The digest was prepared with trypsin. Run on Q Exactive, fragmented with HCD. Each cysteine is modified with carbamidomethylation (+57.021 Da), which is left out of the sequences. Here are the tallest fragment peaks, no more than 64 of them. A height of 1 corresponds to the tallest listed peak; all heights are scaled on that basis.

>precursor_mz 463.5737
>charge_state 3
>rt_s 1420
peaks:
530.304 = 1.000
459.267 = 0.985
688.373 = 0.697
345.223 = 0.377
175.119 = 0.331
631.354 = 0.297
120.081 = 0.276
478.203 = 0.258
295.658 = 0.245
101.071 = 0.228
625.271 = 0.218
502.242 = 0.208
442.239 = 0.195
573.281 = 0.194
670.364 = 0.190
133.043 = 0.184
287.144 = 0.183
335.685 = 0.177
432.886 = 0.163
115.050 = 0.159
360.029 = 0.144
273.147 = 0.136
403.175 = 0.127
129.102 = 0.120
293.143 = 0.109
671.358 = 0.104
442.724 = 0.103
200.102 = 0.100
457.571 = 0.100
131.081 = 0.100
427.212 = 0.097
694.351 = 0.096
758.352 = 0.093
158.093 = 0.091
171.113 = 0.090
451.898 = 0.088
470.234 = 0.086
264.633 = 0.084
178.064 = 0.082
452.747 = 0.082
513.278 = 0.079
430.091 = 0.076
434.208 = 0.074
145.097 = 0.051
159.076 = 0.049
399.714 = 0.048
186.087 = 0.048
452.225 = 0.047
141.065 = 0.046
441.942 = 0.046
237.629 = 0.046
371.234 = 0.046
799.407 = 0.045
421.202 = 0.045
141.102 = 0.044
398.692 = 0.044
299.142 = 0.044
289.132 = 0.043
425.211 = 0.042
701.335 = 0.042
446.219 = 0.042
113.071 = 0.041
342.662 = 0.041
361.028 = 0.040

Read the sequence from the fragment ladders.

The precursor's neutral mass is 1387.699 Da, given m/z 463.5737 and charge 3+.

For the y series, read from the C-terminus and start from water plus a proton (19.018):
y1 175.119: +156.101 = R
y3 345.223: +170.104 = possibly A + V, or G + L/I
y4 459.267: +114.044 = N
y5 530.304: +71.037 = A
y6 631.354: +101.050 = T
y7 688.373: +57.019 = G
Between the last y ion and the whole peptide (MH+): 700.33 = an unassigned stretch

b ions: N-terminus first, starting mass one proton (1.007):
b? 403.175: +402.168 = an unassigned stretch
b? 502.242: +99.067 = V
b? 573.281: +71.039 = A
b? 701.335: +128.054 = Q

From these steps alone: [gap 402.168]VAQGTAN[gap 170.104]R.

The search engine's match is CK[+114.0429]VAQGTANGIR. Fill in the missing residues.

Gap 402.168 -> C[+57.0215]K[+114.0429] (402.169)
Gap 170.104 -> GI (170.106)
Whole peptide: calculated 1387.699 Da, measured 1387.699.

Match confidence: 0.99
Peak annotations: 101.071 immonium Q, 131.081 internal-GT-28, 133.043 a1, 141.065 internal-GT-18, 158.093 y1-17, 159.076 internal-GT, 171.113 internal-VA, 175.119 y1, 186.087 internal-QG, 200.102 internal-AQ, 287.144 b4^2, 335.685 y7-18^2, 342.662 b5-17^2, 345.223 y3, 399.714 y8-18^2, 403.175 b2, 421.202 b7-18^2, 442.239 y4-17, 457.571 precursor-18^3, 459.267 y4, 502.242 b3, 513.278 y5-17, 530.304 y5, 573.281 b4, 631.354 y6, 670.364 y7-18, 688.373 y7, 701.335 b5, 799.407 y8-17